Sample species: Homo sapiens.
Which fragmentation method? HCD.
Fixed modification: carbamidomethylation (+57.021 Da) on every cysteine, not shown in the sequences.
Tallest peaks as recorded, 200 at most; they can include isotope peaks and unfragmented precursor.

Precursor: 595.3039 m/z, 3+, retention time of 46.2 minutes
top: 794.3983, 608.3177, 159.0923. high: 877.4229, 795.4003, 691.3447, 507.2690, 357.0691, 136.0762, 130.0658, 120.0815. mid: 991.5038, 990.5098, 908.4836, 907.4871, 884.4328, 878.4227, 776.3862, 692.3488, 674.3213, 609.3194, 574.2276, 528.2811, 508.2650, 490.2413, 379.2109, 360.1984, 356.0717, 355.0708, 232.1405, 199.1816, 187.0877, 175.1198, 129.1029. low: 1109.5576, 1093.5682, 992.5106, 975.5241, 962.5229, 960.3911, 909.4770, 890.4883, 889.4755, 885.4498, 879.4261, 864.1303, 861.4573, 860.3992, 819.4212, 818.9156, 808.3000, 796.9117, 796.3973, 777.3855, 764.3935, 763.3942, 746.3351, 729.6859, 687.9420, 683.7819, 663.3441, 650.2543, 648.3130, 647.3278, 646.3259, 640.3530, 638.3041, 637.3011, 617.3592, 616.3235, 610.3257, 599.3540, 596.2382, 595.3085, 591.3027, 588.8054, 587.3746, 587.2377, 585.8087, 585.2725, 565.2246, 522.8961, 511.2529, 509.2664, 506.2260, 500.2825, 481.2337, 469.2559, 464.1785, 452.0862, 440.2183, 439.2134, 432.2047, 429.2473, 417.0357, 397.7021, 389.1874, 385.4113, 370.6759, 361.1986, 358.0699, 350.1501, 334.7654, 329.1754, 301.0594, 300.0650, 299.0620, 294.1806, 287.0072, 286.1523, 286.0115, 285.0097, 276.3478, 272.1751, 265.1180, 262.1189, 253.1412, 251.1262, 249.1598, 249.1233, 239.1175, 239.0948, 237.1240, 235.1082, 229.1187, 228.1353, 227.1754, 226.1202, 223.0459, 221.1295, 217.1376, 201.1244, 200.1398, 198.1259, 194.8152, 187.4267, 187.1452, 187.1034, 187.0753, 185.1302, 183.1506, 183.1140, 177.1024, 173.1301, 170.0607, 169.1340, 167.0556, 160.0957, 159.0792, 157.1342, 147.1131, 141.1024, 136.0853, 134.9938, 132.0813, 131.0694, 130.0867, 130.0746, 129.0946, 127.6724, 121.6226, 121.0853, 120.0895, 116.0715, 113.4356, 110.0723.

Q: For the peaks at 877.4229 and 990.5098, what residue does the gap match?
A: The peaks are 113.0869 apart, matching leucine or isoleucine (L/I) with residue mass 113.0841.

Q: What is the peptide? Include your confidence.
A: KVDNAYWLWTFQGR [0.99]

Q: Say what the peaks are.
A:
immonium F: 120.08
immonium F M+1: 121.09
immonium Y: 136.08
immonium W: 159.09
immonium W M+1: 160.10
y1: 175.12
int TF-CO: 221.13
y2: 232.14
int AY: 235.11
int TF: 249.12
int YW: 350.15
y3: 360.20
y3 M+1: 361.20
y6-NH3(2+): 389.19
y6(2+): 397.70
b7(2+): 439.21
int DNAY: 464.18
y4-NH3: 490.24
a5: 500.28
y4: 507.27
b5-NH3: 511.25
b5: 528.28
b9(2+): 588.81
p(3+): 595.31
y5: 608.32
y5 M+1: 609.32
y5 M+2: 610.33
b6-NH3: 674.32
b6: 691.34
b6 M+1: 692.35
y6-H2O: 776.39
y6-H2O M+1: 777.39
y6: 794.40
y6 M+1: 795.40
y6 M+2: 796.40
b7-NH3: 860.40
b7: 877.42
b7 M+1: 878.42
b7 M+2: 879.43
y7-H2O: 889.48
y7: 907.49
y7 M+1: 908.48
b8: 990.51
y8: 1093.57

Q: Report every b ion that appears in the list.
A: b5, b6, b7, b8 and b9.

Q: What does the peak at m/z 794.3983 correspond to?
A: What appears at m/z 794.3983 is y6, namely the last 6 residues (WTFQGR), charge 1+.

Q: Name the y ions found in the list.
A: y1, y2, y3, y4, y5, y6, y7 and y8.